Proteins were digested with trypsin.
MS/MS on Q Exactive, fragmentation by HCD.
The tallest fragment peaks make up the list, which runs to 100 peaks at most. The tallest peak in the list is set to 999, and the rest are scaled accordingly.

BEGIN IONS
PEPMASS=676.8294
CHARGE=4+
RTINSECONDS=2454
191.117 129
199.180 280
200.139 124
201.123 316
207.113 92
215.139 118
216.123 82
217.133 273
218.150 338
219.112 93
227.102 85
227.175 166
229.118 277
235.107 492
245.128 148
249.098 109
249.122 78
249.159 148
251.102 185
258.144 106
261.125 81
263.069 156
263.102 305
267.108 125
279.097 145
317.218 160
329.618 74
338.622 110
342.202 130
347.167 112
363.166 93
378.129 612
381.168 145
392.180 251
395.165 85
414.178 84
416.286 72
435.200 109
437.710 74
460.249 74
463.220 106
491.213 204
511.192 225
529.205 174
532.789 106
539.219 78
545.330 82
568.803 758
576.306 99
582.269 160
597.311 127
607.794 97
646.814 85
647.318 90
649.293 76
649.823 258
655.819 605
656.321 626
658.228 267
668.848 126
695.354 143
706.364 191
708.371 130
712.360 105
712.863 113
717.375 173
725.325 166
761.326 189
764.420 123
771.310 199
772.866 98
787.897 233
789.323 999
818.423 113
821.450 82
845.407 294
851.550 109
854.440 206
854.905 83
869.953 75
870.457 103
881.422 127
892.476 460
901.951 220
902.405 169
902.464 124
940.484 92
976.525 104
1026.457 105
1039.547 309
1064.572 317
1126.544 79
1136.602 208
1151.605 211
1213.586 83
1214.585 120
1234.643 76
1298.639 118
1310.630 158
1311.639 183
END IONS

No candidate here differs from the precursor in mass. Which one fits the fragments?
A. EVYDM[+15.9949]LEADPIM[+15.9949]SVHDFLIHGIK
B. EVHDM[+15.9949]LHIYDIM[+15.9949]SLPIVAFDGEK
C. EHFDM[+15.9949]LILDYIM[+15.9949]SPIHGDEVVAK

C fits best.

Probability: 99%
Peak annotations: y_2 +AK (218.150); y_3 +V (317.218); y_4 +V (416.286); y_5 +E (545.330); y_7 +GD (717.375); y_8 +H (854.440); y_10 +PI (1064.572); y_10++ (532.789); y_11 +S (1151.605); y_11++ (576.306); y_12 +M[+15.9949] (1298.639); y_12++ (649.823); y_13++ +I (706.364); y_14++ +Y (787.897); y_15++ +D (845.407); y_16++ +L (901.951); b_2 +EH (267.108); b_3 +F (414.178); b_4 +D (529.205); b_5++ +M[+15.9949] (338.622); b_6 +L (789.323); b_6++ (395.165); b_7 +I (902.405); y_2-H2O (200.139); y_2-NH3 (201.123); y_12-CH4SO (1234.643); y_16-CH4SO++ (869.953); b_2-H2O (249.098); b_4-H2O (511.192); b_5-H2O (658.228); b_5-H2O++ (329.618); b_6-CH4SO (725.325); b_6-H2O (771.310); a_6 (761.326); int. ILD (342.202); int. LDY (392.180); int. DYIM[+15.9949] (539.219); int. PIHGDE (649.293); y_16-CH4SO++ iso1 (870.457)
Probably co-isolated: DFDIIIPSGETEIHIGDR (3+), giving b_2 (263.102); y_3 (347.167); b_3 (378.129); y_4 (460.249); b_4 (491.213); y_5 (597.311); y_8 (940.484); y_10 (1126.544); y_11 (1213.586); y_12 (1310.630)